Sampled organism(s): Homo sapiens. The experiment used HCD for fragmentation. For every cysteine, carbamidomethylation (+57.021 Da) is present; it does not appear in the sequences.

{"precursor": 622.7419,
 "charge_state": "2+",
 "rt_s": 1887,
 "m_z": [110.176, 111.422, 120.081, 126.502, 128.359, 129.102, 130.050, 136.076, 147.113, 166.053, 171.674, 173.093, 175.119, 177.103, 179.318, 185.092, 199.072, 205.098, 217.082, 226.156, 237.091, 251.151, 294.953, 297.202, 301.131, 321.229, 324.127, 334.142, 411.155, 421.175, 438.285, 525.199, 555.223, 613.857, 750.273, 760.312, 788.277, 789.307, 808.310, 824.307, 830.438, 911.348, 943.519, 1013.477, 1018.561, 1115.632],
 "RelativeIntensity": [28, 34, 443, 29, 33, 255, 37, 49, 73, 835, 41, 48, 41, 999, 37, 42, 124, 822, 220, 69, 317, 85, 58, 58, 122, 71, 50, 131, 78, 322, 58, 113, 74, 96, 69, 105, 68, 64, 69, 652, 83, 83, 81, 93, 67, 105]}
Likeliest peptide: GFESPSDNSSAM(ox)
Match confidence: firm, 99%
Mods: oxidation on M12
Monoisotopic mass: 1243.4663 Da
Explained intensity: 72%
Order not fixed by the main ion series: G1-F2, P5-D7
Fragment annotation:
y1: 166.053
y2: 237.091
y3: 324.127
y4: 411.155
y5: 525.199
y8: 824.307
y9: 911.348
b2: 205.098
b3: 334.142
b4: 421.175
y2-CH4SO: 173.093
y8-CH4SO: 760.312
a2: 177.103
int(SP): 185.092
int(ES-H2O): 199.072
int(ES): 217.082
imm. F: 120.081